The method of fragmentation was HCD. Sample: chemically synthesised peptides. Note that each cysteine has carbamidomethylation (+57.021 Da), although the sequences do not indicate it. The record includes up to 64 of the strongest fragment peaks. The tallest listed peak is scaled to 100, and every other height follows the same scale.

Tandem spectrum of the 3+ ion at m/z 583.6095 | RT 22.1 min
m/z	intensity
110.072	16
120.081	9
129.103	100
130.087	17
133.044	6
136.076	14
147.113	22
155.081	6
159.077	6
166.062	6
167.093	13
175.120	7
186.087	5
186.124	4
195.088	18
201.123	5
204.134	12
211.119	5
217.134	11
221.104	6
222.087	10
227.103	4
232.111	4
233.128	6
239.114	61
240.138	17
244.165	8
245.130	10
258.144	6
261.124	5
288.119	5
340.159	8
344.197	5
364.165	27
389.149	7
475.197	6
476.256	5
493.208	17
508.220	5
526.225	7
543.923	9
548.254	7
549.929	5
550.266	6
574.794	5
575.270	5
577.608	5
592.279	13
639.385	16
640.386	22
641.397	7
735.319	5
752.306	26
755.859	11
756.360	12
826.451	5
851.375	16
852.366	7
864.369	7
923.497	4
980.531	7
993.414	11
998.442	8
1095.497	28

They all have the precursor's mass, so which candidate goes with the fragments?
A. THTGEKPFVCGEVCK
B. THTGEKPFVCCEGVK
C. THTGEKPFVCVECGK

Choice C (THTGEKPFVCVECGK). Totals of matched b and y ions: 11 for A, 11 for B and 14 for C.

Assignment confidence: near certain, 99%
Marked peaks: 110.07: H immonium | 120.08: F immonium | 129.10: y1-H2O | 130.09: y1-NH3 | 133.04: C(cam) immonium | 147.11: y1 | 159.08: int(TG) | 186.12: y2-H2O | 204.13: y2 | 211.12: a2 | 217.13: int(PF-CO) | 221.10: b2-H2O | 239.11: b2 | 245.13: int(PF) | 258.14: int(EK) | 288.12: int(TGE) | 340.16: b3 | 344.20: int(PFV) | 364.17: y3 | 389.15: int(CVE) | 475.20: y4-H2O | 493.21: y4 | 508.22: b5-H2O | 526.23: b5 | 548.25: y9++ | 549.93: y14+++ | 550.27: y14+++ 13C | 577.61: parent-H2O+++ | 592.28: y5 | 752.31: y6 | 755.86: y13++ | 756.36: y13++ 13C | 851.38: y7 | 998.44: y8 | 1095.50: y9